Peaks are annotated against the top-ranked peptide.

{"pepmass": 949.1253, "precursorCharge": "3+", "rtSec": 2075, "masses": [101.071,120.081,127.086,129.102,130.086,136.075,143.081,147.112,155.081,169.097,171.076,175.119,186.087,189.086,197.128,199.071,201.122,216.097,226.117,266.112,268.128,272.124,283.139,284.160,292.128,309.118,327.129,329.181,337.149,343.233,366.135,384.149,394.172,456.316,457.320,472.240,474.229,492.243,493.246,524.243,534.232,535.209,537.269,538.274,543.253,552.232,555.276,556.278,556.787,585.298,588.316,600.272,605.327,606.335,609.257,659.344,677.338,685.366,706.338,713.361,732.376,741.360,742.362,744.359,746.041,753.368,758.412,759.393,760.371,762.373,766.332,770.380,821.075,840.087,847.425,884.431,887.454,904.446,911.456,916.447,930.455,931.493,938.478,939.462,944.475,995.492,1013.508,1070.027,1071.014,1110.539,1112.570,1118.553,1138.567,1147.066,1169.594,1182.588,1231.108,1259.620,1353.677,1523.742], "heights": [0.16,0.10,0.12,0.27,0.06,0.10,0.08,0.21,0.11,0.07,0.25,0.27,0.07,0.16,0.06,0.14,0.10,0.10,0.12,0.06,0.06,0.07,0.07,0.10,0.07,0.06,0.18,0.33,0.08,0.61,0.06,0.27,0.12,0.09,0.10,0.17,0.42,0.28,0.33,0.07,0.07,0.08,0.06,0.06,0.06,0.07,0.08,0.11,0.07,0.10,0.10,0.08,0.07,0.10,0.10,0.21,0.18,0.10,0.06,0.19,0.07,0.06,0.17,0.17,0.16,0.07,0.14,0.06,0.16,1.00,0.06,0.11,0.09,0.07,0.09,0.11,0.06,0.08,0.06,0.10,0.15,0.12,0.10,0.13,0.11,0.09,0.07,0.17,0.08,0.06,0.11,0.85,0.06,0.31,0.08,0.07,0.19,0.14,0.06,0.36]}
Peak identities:
101.071: imm Q
169.097: b2
175.119: y1
226.117: b3
556.787: y11^2
585.298: y12^2
887.454: y8
944.475: y9
1112.570: y11
1169.594: y12
Likeliest peptide: APGNDGAKGDAGAPGAPGSQGAPGLQGMPGER - unlikely
Precursor neutral mass: 2844.354 Da

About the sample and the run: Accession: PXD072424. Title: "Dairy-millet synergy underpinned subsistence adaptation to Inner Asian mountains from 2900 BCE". Experimental condition: organism: Homo sapiens; material: dental calculus; extract: EDTA demineralization, FASP tryptic digest. Proteolysis: trypsin. MS instrument: Q Exactive HF.